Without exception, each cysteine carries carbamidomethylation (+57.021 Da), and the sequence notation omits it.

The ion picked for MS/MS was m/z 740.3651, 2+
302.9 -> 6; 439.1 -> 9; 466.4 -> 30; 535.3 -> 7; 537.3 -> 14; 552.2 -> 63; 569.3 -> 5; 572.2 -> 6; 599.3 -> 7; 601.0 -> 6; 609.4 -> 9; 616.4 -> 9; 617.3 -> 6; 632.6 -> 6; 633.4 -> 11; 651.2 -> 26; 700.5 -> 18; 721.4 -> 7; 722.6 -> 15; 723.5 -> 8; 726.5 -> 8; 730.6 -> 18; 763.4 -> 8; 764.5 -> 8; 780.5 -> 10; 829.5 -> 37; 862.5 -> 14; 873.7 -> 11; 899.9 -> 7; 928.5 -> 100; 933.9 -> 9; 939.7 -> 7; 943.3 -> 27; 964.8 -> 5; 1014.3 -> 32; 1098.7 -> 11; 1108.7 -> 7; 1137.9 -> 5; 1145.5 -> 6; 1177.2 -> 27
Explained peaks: 302.9 y2 +QR, 466.4 y3 +Y, 537.3 y4 +A, 700.5 y5 +Y, 829.5 y6 +E, 928.5 y7 +V, 1098.7 y9 +GI, 599.3 y10^2 +V, 439.1 b5, 552.2 b6 +I, 651.2 b7 +V, 780.5 b8 +E, 943.3 b9 +Y, 1014.3 b10 +A, 535.3 b6-NH3, 633.4 b7-H2O, 763.4 b8-NH3
Assignment: [Gln->pyro-Glu]-QGNVGIVEYAYQR [almost certain]
Formula: C66H98N18O21 | Calculated monoisotopic mass: 1478.7154 Da | Mass error: +0.2 ppm | Cleavages seen: 9 of 12 | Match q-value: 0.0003 | Neutral mass: 1478.716 Da | Residues the ladder does not order: Q1-N3, Q12-R13

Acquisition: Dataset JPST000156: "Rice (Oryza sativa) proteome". Source organism: Oryza sativa. The sample: material: undifferentiated cultured cells; extract: tryptic digest. Proteolysis: trypsin. The experiment used LTQ Orbitrap as its mass spectrometer. Fragment masses are of low resolution, good to about 0.5 m/z.